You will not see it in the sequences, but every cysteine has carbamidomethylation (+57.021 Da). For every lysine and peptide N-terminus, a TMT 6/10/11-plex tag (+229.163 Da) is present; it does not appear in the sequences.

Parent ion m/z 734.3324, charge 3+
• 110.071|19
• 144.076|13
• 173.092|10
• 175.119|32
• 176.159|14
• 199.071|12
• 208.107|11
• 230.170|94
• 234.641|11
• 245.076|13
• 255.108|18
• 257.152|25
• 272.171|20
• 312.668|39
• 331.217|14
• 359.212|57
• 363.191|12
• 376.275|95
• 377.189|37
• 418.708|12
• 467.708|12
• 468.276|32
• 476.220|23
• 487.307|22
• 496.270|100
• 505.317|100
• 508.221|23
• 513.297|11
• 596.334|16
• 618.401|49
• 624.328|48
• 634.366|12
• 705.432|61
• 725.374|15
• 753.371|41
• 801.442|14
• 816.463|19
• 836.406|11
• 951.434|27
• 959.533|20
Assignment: EHQEM[+15.9949]DEGS[+79.9663]QSLEK
Chance of being right: 0.99
Modified residues: oxidation on M5 and phosphorylation on S9 | Elemental formula: C81[13C]8H144N21[15N]2O37PS | Monoisotopic mass: 2199.9761 Da | Precursor mass error: -0.3 ppm | Share of listed intensity explained: 79% | Backbone bonds with an ion: 9 of 13 | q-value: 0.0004 | Source protein: Protein ELYS (AHCTF1, Q8WYP5) | Residues: 1287-1300 | Taxon: Homo sapiens | Precursor neutral mass: 2199.975 Da | Stretches of unproven order: M5-D6, E7-Q10
Peak labels: 110.071 -> immonium H, 230.170 -> tag ion, 245.076 -> internal DE, 312.668 -> b_3++, 331.217 -> a_1, 359.212 -> b_1, 376.275 -> y_1, 377.189 -> b_4++, 468.276 -> a_2, 487.307 -> y_2-H2O, 496.270 -> b_2, 505.317 -> y_2, 508.221 -> b_6++, 596.334 -> a_3, 618.401 -> y_3, 624.328 -> b_3, 705.432 -> y_4, 725.374 -> a_4, 753.371 -> b_4, 816.463 -> y_5-NH3, 836.406 -> b_5-CH4SO, 951.434 -> b_6-CH4SO, 959.533 -> y_7-H3PO4

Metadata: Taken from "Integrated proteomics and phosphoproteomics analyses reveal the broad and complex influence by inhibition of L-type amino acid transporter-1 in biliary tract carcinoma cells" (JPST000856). Organism(s): Homo sapiens. Sample conditions: strain: KKU-100; material: biliary tract cancer cells; extract: IMAC phosphopeptide enrichment. Digestion of the proteins employed trypsin. Instrument for these spectra: Q Exactive.